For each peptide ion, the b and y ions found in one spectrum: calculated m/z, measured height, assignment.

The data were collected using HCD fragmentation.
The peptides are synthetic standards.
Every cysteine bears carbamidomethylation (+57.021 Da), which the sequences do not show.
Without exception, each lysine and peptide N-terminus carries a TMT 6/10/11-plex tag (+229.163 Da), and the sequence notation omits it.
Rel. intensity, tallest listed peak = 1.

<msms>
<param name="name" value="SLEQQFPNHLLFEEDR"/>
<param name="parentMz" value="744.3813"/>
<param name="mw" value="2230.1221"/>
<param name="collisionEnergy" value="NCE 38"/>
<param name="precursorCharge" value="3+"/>
<mz>1416.691 1269.622 1173.610 1172.569 1058.526 962.514 921.468 815.446 808.384 768.922 712.380 708.849 695.299 687.387 655.838 635.315 559.329 548.231 529.767 430.286 419.188 317.202 290.146 175.119</mz>
<intensity>0.04 0.42 0.24 0.10 0.18 0.41 0.55 0.93 0.83 0.05 0.05 0.07 0.37 0.80 0.19 0.04 1.00 0.10 0.09 0.44 0.16 0.32 0.37 0.72</intensity>
<label>"y11" "y10" "b8" "y9" "y8" "b6" "y7" "b5" "y6" "b11++" "b10++" "y11++" "y5" "b4" "b9++" "y10++" "b3" "y4" "y8++" "b2" "y3" "b1" "y2" "y1"</label>
</msms>

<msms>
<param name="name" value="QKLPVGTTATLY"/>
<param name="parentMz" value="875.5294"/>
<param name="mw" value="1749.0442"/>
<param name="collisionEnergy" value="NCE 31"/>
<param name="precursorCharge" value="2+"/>
<mz>1455.894 1392.830 1354.846 1283.809 1182.761 1081.713 1024.692 925.624 922.488 828.571 784.992 728.450 715.487 677.927 642.408 591.884 541.360 358.229 295.165</mz>
<intensity>0.03 0.01 0.06 0.04 0.05 0.04 0.09 0.01 0.03 0.23 0.19 1.00 0.12 0.76 0.50 0.23 0.08 0.03 0.05</intensity>
<label>"b10" "y11" "b9" "b8" "b7" "b6" "b5" "b4" "y9" "b3" "b11++" "b10++" "b2" "b9++" "b8++" "b7++" "b6++" "b1" "y2"</label>
</msms>

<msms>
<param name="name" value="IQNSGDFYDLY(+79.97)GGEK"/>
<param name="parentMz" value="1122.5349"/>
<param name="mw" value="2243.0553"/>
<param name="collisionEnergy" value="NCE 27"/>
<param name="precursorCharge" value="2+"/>
<mz>1868.794 1625.709 1400.634 1382.679 1269.595 1253.565 1154.568 1090.502 991.505 975.475 951.411 862.391 844.436 729.409 672.388 619.361 585.356 562.340 471.313 376.276 343.254</mz>
<intensity>0.15 0.09 0.57 0.11 0.59 0.16 0.20 0.49 0.23 0.73 0.08 0.19 1.00 0.10 0.16 0.30 0.18 0.09 0.19 0.52 0.45</intensity>
<label>"b14" "b11" "y9" "b10" "b9" "y8" "b8" "y7" "b7" "y6" "y14++" "y5" "b6" "b5" "b4" "y4" "b3" "y3" "b2" "y1" "b1"</label>
</msms>

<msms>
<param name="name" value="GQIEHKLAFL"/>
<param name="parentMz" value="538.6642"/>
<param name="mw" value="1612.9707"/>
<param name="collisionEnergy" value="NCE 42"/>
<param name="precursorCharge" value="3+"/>
<mz>820.549 794.436 668.411 657.377 632.893 576.351 528.334 415.250 397.722 287.192 279.170 132.102</mz>
<intensity>0.03 0.03 0.02 1.00 0.04 0.15 0.45 0.80 0.70 0.09 0.08 0.02</intensity>
<label>"y5" "b5" "b8++" "b4" "b7++" "b6++" "b3" "b2" "b5++" "b1" "y2" "y1"</label>
</msms>

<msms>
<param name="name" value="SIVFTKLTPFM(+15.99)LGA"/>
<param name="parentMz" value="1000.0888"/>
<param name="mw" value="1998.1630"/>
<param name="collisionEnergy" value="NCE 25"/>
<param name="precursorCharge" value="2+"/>
<mz>1348.860 1323.754 1247.813 1134.729 955.565 927.054 870.512 865.449 796.994 777.471 752.365 676.423 674.934 651.317 624.410 529.355 430.286 407.196 317.202</mz>
<intensity>0.68 0.08 0.25 0.09 0.40 1.00 0.66 0.08 0.27 0.09 0.22 0.11 0.64 0.82 0.09 0.28 0.20 0.09 0.17</intensity>
<label>"b8" "y10" "b7" "b6" "b13++" "b12++" "b11++" "y8" "b10++" "b5" "y7" "b4" "b8++" "y6" "b7++" "b3" "b2" "y4" "b1"</label>
</msms>

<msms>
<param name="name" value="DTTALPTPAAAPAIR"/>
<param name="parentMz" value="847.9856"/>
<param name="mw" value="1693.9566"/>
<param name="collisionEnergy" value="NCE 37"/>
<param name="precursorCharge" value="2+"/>
<mz>1520.852 1350.774 1249.726 1239.678 1168.641 1148.679 1097.604 1077.641 964.557 929.514 867.505 828.466 766.457 731.414 669.404 618.330 598.367 547.292 527.330 456.293 446.245 383.732 359.240 345.197 288.203 175.119</mz>
<intensity>0.02 0.16 0.09 0.04 0.04 0.13 0.03 0.18 1.00 0.15 0.06 0.03 0.23 0.79 0.03 0.97 0.05 0.39 0.07 0.17 0.18 0.02 0.01 0.36 0.02 0.30</intensity>
<label>"b14" "y14" "y13" "b11" "b10" "y12" "b9" "y11" "y10" "b7" "y9" "b6" "y8" "b5" "y7" "b4" "y6" "b3" "y5" "y4" "b2" "y8++" "y3" "b1" "y2" "y1"</label>
</msms>

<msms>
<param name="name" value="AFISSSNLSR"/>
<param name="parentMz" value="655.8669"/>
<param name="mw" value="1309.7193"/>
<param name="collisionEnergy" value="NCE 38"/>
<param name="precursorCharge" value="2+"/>
<mz>1049.583 1010.527 936.499 863.458 822.456 750.374 735.424 663.342 648.392 576.310 561.360 448.276 375.235 301.207 262.151 175.119</mz>
<intensity>0.14 0.52 0.63 0.36 0.27 0.56 0.24 0.17 0.38 0.09 0.60 0.90 0.11 0.95 0.17 1.00</intensity>
<label>"b8" "y9" "b7" "y8" "b6" "y7" "b5" "y6" "b4" "y5" "b3" "b2" "y3" "b1" "y2" "y1"</label>
</msms>